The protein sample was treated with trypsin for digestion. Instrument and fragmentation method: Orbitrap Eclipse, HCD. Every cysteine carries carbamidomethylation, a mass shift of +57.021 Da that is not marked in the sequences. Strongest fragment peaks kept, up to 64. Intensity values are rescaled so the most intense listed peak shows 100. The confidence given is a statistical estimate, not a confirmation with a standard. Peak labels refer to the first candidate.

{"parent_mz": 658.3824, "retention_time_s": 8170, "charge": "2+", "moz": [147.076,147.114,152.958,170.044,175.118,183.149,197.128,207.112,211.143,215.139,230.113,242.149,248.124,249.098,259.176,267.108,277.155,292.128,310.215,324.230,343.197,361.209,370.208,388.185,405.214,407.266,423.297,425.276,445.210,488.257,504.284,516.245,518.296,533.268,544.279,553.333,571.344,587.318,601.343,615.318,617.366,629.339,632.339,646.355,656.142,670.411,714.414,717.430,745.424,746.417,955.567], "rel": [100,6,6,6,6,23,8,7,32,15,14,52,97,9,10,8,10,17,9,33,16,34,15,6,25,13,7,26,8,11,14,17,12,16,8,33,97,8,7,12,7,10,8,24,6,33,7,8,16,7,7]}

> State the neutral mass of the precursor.
From (m/z − 1.00728) × 2 we get 1314.750 Da.

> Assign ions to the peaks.
  147.08 y1
  183.15 int PI-CO
  197.13 int VP
  211.14 int PI
  215.14 int LT
  230.11 y2-H2O
  242.15 b3
  248.12 y2
  277.16 int YL
  292.13 int QY
  310.22 int LVP
  324.23 int PIL
  343.20 y3-H2O
  361.21 y3
  370.21 b4
  405.21 int LQY
  423.30 int LVPI
  425.28 int PILT
  504.28 int QYLV
  516.25 b5-NH3
  518.30 int LQYL
  533.27 b5
  553.33 y5-H2O
  571.34 y5
  646.36 b6
  670.41 y6
  717.43 a7
  745.42 b7
  955.57 b9

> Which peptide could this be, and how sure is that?
#1 GALQYLVPILTQ (very high, 99%)

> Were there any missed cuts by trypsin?
None were missed.

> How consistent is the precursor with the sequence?
theoretical_mz=658.3846; error=-3.4 ppm.

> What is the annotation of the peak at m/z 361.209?
The peak at m/z 361.209 is assigned to y3, which represents the last 3 residues (LTQ), charge 1+.